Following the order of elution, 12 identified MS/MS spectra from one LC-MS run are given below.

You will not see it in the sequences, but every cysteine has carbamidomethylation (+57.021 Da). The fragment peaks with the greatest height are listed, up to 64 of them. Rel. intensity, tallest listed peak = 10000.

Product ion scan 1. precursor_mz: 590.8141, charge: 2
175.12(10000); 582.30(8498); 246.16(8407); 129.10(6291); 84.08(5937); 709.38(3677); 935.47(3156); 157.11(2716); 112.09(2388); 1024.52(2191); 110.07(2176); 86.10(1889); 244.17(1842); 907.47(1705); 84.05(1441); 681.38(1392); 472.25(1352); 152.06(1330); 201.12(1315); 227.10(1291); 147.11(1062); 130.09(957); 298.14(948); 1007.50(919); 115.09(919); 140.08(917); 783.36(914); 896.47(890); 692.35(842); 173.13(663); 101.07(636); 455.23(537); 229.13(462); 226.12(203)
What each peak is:
imm E-H2O	84.05
imm L/I	86.10
imm Q	101.07
imm H	110.07
imm R-NH3	112.09
y1-H2O	157.11
LS-CO internal	173.13
y1	175.12
LS internal	201.12
PE internal	227.10
y2-NH3	229.13
y2	246.16
PEA internal	298.14
y4-NH3	455.23
y4	472.25
precursor-NH3 2+	582.30
a6	681.38
b6-NH3	692.35
b6	709.38
y8	896.47
a8	907.47
b8	935.47
y9-NH3	1007.50
y9	1024.52
First choice: RQLSSHPEAR, confident
Modified residues: none; Molecular formula: C48H81N19O16; Calculated monoisotopic mass: 1179.6109 Da; From protein: Glucose-regulated protein 78 (LMXM_28_1200, E9AZT9); Measured neutral mass: 1179.614 Da

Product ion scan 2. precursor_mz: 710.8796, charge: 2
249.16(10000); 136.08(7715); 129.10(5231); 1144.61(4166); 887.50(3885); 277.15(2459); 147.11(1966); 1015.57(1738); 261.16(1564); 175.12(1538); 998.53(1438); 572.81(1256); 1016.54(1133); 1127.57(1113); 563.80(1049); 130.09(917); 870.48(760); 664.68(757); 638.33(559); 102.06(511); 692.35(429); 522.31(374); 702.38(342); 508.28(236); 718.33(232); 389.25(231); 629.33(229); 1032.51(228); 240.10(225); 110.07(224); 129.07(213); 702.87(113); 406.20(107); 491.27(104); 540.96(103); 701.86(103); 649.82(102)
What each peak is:
imm E	102.06
y1-H2O	129.10
y1-NH3	130.09
imm Y	136.08
y1	147.11
a2	249.16
y2	261.16
b2	277.15
y3	389.25
b3	406.20
y9 2+	508.28
y10-H2O 2+	563.80
y10 2+	572.81
y8-NH3	870.48
y8	887.50
y9-NH3	998.53
y9	1015.57
b9	1032.51
y10-NH3	1127.57
y10	1144.61
First choice: YIEQGGLRDKNK, confident
Modified residues: none; Molecular formula: C61H101N19O20; Calculated monoisotopic mass: 1419.7470 Da; From protein: H(+)-exporting diphosphatase (LMXM_30_1220, E9B1S0); Measured neutral mass: 1419.745 Da

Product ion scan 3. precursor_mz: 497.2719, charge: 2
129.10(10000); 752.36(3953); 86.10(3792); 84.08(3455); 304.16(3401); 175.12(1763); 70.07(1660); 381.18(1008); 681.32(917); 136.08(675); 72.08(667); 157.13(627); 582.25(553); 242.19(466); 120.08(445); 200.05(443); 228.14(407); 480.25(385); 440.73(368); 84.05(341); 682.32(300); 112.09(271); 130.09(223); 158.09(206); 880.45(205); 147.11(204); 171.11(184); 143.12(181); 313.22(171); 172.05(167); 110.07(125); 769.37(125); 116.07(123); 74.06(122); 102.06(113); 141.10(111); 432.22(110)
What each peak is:
imm V	72.08
imm E-H2O	84.05
imm K-NH3	84.08
imm L/I	86.10
imm E	102.06
imm R-NH3	112.09
imm Y	136.08
AV-CO internal	143.12
y1-NH3	158.09
AV internal	171.11
y1	175.12
b2	242.19
y2	304.16
b3	313.22
y7-NH3 2+	432.22
y7 2+	440.73
y4	582.25
y5	681.32
y6	752.36
y7	880.45
First choice: IKAVYDER, confident
Modified residues: none; Molecular formula: C44H72N12O14; Calculated monoisotopic mass: 992.5291 Da; From protein: oligopeptidase A (LMXM_02_0740, E9AJN6); Measured neutral mass: 992.529 Da

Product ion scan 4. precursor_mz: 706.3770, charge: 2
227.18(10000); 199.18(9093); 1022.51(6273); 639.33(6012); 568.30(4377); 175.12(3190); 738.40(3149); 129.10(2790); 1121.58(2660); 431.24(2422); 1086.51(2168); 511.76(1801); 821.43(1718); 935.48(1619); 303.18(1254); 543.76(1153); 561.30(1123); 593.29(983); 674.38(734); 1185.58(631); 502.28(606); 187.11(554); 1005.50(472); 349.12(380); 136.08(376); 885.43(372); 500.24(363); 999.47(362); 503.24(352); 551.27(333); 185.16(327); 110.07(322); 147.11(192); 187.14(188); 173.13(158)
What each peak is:
imm H	110.07
y1	175.12
VS internal	187.11
a2	199.18
b2	227.18
y2	303.18
SNM[+15.9949] internal	349.12
y3	431.24
y8 2+	500.24
y9-CH4SO 2+	511.76
y9 2+	543.76
y4-NH3	551.27
y10-CH4SO 2+	561.30
y4	568.30
y10 2+	593.29
y5	639.33
precursor-CH4SO 2+	674.38
y6	738.40
y7-CH4SO	821.43
y7	885.43
y8-CH4SO	935.48
y9-CH4SO	1022.51
y9	1086.51
y10-CH4SO	1121.58
y10	1185.58
First choice: LLVSNM[+15.9949]VAHQQR, confident
Modified residues: oxidation on M6; Molecular formula: C59H102N20O18S; Calculated monoisotopic mass: 1410.7402 Da; From protein: Membrane-bound acid phosphatase (LMXM_36_2570, E9AT34); Measured neutral mass: 1410.739 Da

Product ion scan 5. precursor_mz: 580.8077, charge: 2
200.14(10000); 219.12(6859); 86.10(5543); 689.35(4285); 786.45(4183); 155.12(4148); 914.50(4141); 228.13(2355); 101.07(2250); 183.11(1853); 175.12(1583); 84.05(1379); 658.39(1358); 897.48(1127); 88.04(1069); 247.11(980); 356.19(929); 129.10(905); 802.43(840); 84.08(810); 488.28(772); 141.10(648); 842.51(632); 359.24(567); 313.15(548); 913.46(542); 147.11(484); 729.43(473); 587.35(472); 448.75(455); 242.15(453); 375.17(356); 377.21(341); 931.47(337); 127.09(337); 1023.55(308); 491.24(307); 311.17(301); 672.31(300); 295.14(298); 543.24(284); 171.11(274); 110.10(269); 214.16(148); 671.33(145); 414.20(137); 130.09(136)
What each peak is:
imm E-H2O	84.05
imm L/I	86.10
imm Q	101.07
AV internal	171.11
y1	175.12
b2-CH4SO	183.11
a2	219.12
AAV internal	242.15
b2	247.11
b3-CH4SO	311.17
y3	359.24
b3	375.17
y9-H2O 2+	448.75
y4	488.28
y5	587.35
y6	658.39
y7	729.43
y8	786.45
y9-NH3	897.48
y9	914.50
First choice: M[+15.9949]VQGAAVEALR, confident
Modified residues: oxidation on M1; Molecular formula: C48H85N15O16S; Calculated monoisotopic mass: 1159.6019 Da; From protein: Importin N-terminal domain-containing protein (LMXM_34_2330, E9B6B3); Measured neutral mass: 1159.601 Da
Probably mixed in: NIQLPTNTEK, charge 2, m/z 579.31; its peaks: y1 147.11, b2 228.13, b3 356.19, y3 377.21, y6 689.35, y7 802.43

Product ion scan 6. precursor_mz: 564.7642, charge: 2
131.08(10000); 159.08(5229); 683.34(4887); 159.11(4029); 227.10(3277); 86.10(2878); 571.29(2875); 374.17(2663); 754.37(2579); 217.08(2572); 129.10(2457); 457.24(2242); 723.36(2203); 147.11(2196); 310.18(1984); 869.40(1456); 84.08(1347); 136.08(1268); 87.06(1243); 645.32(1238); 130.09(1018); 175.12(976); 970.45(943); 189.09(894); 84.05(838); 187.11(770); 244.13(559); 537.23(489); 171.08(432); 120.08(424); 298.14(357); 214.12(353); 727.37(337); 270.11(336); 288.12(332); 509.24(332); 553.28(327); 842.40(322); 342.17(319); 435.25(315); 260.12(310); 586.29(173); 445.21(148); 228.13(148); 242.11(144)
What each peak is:
imm E-H2O	84.05
imm K-NH3	84.08
imm F	120.08
y1-H2O	129.10
y1-NH3	130.09
a2	131.08
imm Y	136.08
y1	147.11
b2	159.08
TD-CO internal	189.09
TD internal	217.08
PE internal	227.10
b3-H2O	242.11
b3	260.12
ATD-H2O internal	270.11
ATD internal	288.12
APE internal	298.14
y2	310.18
y5 2+	342.17
PEF internal	374.17
APEF internal	445.21
y3	457.24
PEFY internal	537.23
y4	586.29
y5	683.34
y6	754.37
y7	869.40
y8	970.45
First choice: SATDAPEFYK, confident
Modified residues: none; Molecular formula: C51H73N11O18; Calculated monoisotopic mass: 1127.5135 Da; From protein: NAD-specific glutamate dehydrogenase (LMXM_15_1010, E9AQA0); Measured neutral mass: 1127.514 Da

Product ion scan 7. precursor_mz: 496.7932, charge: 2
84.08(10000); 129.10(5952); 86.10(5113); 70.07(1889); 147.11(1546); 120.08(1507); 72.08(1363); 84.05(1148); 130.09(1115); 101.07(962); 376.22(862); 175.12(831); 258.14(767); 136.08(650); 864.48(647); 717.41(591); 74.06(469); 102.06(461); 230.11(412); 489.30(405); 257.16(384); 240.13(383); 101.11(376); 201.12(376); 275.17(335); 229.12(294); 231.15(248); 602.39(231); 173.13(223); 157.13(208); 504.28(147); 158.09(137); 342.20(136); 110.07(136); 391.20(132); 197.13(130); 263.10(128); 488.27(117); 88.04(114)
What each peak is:
imm T	74.06
imm Q-NH3	84.05
imm K-NH3	84.08
imm L/I	86.10
imm D	88.04
imm Q	101.07
a1	101.11
imm F	120.08
y1-H2O	129.10
y1-NH3	130.09
y1	147.11
y2-H2O	257.16
y2-NH3	258.14
y2	275.17
DIL internal	342.20
y3	376.22
b3	391.20
precursor-NH3 2+	488.27
y4	489.30
b4	504.28
y5	602.39
y6	717.41
y7	864.48
First choice: KFDILTQK, confident
Modified residues: none; Molecular formula: C46H77N11O13; Calculated monoisotopic mass: 991.5702 Da; From protein: Uncharacterized protein (LMXM_08_29_0150, E9AM64); Measured neutral mass: 991.572 Da

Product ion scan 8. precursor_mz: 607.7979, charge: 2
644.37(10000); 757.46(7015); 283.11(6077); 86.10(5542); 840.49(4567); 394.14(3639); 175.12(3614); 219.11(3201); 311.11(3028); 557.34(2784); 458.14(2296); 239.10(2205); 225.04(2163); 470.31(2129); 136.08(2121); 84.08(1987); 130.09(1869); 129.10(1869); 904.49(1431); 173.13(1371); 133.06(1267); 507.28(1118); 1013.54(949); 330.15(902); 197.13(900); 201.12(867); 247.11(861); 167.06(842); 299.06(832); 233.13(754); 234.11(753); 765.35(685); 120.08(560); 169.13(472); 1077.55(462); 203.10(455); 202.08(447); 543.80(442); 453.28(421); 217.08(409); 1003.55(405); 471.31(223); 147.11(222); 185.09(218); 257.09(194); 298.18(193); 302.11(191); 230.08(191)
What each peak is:
imm L/I	86.10
imm Y	136.08
PV-CO internal	169.13
IS-CO internal	173.13
y1	175.12
SP internal	185.09
PV internal	197.13
IS internal	201.12
b2-CH4SO	247.11
a2	283.11
b2	311.11
b3-CH4SO	394.14
y4-NH3	453.28
b3	458.14
y4	470.31
y5	557.34
y6	644.37
y7	757.46
y8-CH4SO	840.49
y8	904.49
First choice: M[+15.9949]YM[+15.9949]ISSPVVR, confident
Modified residues: oxidation on M1 and oxidation on M3; Molecular formula: C52H87N13O16S2; Calculated monoisotopic mass: 1213.5835 Da; From protein: isoleucine--tRNA ligase (LMXM_36_5620, E9ATZ6); Measured neutral mass: 1213.581 Da

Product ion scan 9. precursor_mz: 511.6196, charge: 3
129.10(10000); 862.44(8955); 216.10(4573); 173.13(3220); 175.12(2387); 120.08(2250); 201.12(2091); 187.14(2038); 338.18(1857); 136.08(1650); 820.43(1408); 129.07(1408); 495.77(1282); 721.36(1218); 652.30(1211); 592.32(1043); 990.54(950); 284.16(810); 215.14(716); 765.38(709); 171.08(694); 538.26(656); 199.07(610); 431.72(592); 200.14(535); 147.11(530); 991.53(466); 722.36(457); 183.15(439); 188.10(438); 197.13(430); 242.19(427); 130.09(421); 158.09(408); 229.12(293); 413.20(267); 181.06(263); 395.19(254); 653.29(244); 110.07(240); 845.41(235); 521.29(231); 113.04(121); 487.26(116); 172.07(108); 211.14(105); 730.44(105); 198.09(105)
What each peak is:
imm Y	136.08
y1-NH3	158.09
y1	175.12
PL-CO internal	183.15
IT-CO internal	187.14
a2	188.10
IT-H2O internal	197.13
b2-H2O	198.09
b2-NH3	199.07
PL internal	211.14
IT internal	215.14
b2	216.10
IK internal	242.19
y2	338.18
b4-NH3	413.20
y7 2+	431.72
y8 2+	495.77
y4	538.26
y5	652.30
y6	765.38
y7-NH3	845.41
y7	862.44
y8	990.54
First choice: TNITIKPLNAEYR, confident
Modified residues: none; Molecular formula: C68H113N19O21; Calculated monoisotopic mass: 1531.8358 Da; From protein: Calpain catalytic domain-containing protein (LmxM_30_0440_1, E8NHG6); Measured neutral mass: 1531.837 Da

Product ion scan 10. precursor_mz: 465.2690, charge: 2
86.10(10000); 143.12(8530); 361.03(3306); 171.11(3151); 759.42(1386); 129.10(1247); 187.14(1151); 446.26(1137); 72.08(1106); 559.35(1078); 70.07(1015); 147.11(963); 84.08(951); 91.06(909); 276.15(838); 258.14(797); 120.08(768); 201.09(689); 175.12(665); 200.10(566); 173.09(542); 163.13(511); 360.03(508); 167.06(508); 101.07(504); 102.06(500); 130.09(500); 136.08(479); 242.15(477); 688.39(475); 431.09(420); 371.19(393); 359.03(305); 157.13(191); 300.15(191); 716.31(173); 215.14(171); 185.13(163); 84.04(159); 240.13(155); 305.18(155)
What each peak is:
imm E-H2O	84.04
imm K-NH3	84.08
imm L/I	86.10
imm E	102.06
y1-H2O	129.10
y1-NH3	130.09
a2	143.12
y1	147.11
LA-CO internal	157.13
b2	171.11
AE-CO internal	173.09
LA internal	185.13
AE internal	201.09
b3	242.15
y2-H2O	258.14
y2	276.15
ELG internal	300.15
b4	371.19
y4	446.26
y5	559.35
y6	688.39
y7	759.42
First choice: GLAELGLEK, confident
Modified residues: none; Molecular formula: C41H72N10O14; Calculated monoisotopic mass: 928.5229 Da; From protein: Long-chain-fatty-acid-CoA ligase (LMXM_01_0490, E9AJD6); Measured neutral mass: 928.523 Da

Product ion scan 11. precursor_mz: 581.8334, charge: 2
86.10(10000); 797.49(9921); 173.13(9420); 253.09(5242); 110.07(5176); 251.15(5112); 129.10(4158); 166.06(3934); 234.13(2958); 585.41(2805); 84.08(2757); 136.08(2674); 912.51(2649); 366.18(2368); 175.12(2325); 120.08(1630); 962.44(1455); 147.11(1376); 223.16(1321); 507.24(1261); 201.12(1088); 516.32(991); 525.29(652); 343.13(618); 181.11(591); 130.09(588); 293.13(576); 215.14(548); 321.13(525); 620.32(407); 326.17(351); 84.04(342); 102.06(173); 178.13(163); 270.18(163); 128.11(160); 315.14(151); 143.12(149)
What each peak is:
imm L/I	86.10
imm H	110.07
y1	175.12
a2	223.16
b2	251.15
HD internal	253.09
b3	366.18
y9 2+	525.29
y5	585.41
y7	797.49
y8	912.51
First choice: IHDPDLLLAR, confident
Modified residues: none; Molecular formula: C52H87N15O15; Calculated monoisotopic mass: 1161.6506 Da; From protein: aspartate--tRNA ligase (LMXM_29_0460, E9B0H1); Measured neutral mass: 1161.652 Da

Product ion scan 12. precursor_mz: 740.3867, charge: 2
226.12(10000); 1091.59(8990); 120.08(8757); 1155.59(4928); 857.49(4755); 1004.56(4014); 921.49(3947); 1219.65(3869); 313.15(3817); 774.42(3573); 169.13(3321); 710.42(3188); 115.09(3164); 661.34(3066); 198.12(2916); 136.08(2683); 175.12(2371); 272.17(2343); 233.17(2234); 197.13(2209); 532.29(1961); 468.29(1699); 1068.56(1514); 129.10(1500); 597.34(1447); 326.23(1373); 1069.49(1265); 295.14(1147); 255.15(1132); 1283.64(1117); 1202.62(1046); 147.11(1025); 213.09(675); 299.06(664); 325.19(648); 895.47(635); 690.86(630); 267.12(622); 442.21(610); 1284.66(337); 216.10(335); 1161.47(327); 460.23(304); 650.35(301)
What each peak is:
imm F	120.08
a2	169.13
y1	175.12
b2	197.13
y2-NH3	255.15
y2	272.17
PQS-H2O internal	295.14
PQS internal	313.15
b3	325.19
y4-CH4SO	468.29
y4	532.29
y5-CH4SO	597.34
y5	661.34
y11 2+	690.86
y6-CH4SO	710.42
y6	774.42
y7-CH4SO	857.49
y7	921.49
y8-CH4SO	1004.56
y8	1068.56
y9-CH4SO	1091.59
y9	1155.59
y10-CH4SO	1219.65
y10	1283.64
First choice: VPQSFFLELM[+15.9949]PR, confident
Modified residues: oxidation on M10; Molecular formula: C69H106N16O18S; Calculated monoisotopic mass: 1478.7592 Da; From protein: NADPH--hemoprotein reductase (LMXM_28_1240, E9AZU3); Measured neutral mass: 1478.759 Da

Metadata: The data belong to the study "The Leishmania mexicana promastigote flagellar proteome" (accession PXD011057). Source organism: Leishmania mexicana MHOM/GT/2001/U1103. The study defines the protein composition of the Leishmania mexicana promastigote flagellum. Promastigotes were deflagellated by calcium shock and mechanical shearing; isolated flagella and deflagellated cell bodies were each split into detergent-soluble and detergent-insoluble fractions, and the four fractions were compared by label-free spectral index quantitation (SINQ) to find proteins enriched in each. Conditions of this sample: run type: fraction series; time: promastigote stage; material: deflagellated cell bodies; extract: detergent-soluble (1% octylglucoside supernatant); fraction: gel slice 3. Proteins were proteolysed with trypsin. For these measurements the instrument was Q Exactive.